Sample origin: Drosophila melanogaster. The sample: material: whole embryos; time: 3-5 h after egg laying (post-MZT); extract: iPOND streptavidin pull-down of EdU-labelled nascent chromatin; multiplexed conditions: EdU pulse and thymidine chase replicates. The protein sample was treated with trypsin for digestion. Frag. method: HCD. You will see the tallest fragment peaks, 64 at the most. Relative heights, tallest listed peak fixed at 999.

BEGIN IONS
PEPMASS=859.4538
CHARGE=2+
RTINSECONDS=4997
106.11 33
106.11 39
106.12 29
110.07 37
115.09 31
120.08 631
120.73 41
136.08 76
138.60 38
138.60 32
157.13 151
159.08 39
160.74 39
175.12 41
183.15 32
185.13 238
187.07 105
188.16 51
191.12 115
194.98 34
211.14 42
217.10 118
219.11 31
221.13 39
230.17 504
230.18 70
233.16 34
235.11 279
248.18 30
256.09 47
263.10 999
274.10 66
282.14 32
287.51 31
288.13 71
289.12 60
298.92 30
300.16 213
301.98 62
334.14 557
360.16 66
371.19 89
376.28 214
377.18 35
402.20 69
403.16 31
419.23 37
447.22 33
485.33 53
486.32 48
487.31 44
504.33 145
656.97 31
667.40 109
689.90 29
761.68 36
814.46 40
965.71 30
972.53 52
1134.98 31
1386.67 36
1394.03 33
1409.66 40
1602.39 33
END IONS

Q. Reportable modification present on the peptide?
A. Yes, modified as follows: a TMT 6/10/11-plex tag on K13.

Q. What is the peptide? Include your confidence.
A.
  FDALALDGTFYQK[TMT6plex] 0.99

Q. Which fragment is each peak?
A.
* 120.08 = Imm-F
* 136.08 = Imm-Y
* 157.13 = internal AL-CO
* 159.08 = internal GT
* 185.13 = internal AL
* 187.07 = internal DA
* 230.17 = intact tag
* 235.11 = a2
* 256.09 = internal DGT-H2O
* 263.10 = b2
* 274.10 = internal DGT
* 300.16 = internal DAL
* 334.14 = b3
* 371.19 = internal DALA
* 376.28 = y1
* 419.23 = a4
* 447.22 = b4
* 486.32 = y2-H2O
* 487.31 = y2-NH3
* 504.33 = y2
* 667.40 = y3
* 814.46 = y4
* 972.53 = y6